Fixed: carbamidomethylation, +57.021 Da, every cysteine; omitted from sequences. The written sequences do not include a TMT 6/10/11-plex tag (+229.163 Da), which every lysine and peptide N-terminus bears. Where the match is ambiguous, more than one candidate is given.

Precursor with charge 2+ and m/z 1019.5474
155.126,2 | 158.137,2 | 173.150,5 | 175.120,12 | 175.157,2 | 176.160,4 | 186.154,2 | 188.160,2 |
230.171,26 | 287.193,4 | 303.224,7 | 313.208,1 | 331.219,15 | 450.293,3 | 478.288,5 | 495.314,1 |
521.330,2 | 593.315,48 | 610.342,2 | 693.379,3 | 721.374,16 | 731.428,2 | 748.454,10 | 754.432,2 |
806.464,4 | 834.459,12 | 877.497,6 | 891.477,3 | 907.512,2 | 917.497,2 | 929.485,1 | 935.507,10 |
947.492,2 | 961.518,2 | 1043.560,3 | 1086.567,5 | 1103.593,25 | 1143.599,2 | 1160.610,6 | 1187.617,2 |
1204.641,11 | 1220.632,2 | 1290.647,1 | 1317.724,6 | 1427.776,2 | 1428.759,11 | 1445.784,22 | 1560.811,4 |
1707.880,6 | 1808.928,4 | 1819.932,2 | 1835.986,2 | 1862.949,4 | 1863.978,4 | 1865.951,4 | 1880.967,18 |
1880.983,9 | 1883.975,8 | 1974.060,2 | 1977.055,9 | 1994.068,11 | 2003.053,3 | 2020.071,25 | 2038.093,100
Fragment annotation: 175.120 y1, 748.454 y4, 877.497 y5, 1103.593 y7, 1204.641 y8, 1317.724 y9, 1445.784 y10, 1560.811 y11, 1707.880 y12, 331.219 b1, 478.288 b2, 593.315 b3, 721.374 b4, 834.459 b5, 935.507 b6, 1290.647 b9, 1863.978 b12, 731.428 y4-NH3, 1086.567 y7-NH3, 1187.617 y8-NH3, 1427.776 y10-H2O, 1428.759 y10-NH3, 917.497 b6-H2O, 1143.599 b8-H2O, 303.224 a1, 450.293 a2, 693.379 a4, 806.464 a5, 907.512 a6, 1835.986 a12, 2038.093 precursor, 929.485 internal PEESKE, 230.171 intact tag
Peptide call: TFDQLTPEESKER (confidence 99%)
Mods: only the fixed ones | Elemental formula: C83[13C]8H146N20[15N]2O30 | Precursor mass error: +0.9 ppm | Organism: Homo sapiens | Observed mass: 2037.080 Da | Residues the ladder does not order: P7-E8, S10-E12

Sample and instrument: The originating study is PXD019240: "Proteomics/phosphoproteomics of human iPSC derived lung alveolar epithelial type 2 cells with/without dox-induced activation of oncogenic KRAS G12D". Organism: Homo sapiens. Sample conditions: strain: iPSC line with NKX2-1 GFP and SFTPC tdTomato reporters; material: iPSC-derived alveolar epithelial type 2 cells; genotype: doxycycline-inducible KRAS G12D in AAVS1; extract: whole proteome; tmt mix: doxycycline vs vehicle. Digestion protease: trypsin. Acquisition instrument: Q Exactive HF-X. The software merged each recognised isotope cluster into one peak at charge 1.